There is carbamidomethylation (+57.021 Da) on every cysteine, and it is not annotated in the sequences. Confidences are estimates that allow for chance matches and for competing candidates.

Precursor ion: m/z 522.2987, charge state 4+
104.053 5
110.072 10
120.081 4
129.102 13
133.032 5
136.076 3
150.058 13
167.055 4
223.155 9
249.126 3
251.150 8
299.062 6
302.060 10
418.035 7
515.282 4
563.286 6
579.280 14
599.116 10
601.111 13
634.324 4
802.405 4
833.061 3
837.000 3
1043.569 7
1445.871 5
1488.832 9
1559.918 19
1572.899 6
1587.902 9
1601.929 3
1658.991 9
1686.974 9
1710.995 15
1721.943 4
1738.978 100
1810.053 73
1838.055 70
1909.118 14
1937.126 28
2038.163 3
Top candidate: HINPERKIQIQRPQVVM [probable]
Formula: C91H156N30O24S
Calculated monoisotopic mass: 2085.1629 Da
Mass error: +1.3 ppm
Explained intensity: 65%
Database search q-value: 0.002
Protein's organism: Mus musculus
Observed mass: 2085.166 Da
Assigned peaks: 150.06 y(1) +M | 249.13 y(2) +V | 251.15 b(2) +HI | 1738.98 b(14) | 1838.06 b(15) +V | 1937.13 b(16) +V | 1721.94 b(14)-17 | 223.16 a(2) | 1711.00 a(14) | 1810.05 a(15) | 1909.12 a(16) | 104.05 immonium M | 110.07 immonium H

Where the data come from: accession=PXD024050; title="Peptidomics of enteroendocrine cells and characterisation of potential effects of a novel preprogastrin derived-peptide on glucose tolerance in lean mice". Sampled organism(s): Mus musculus. A protease was not used on the sample before the peptides were measured. Measurements were performed with Q Exactive as the instrument.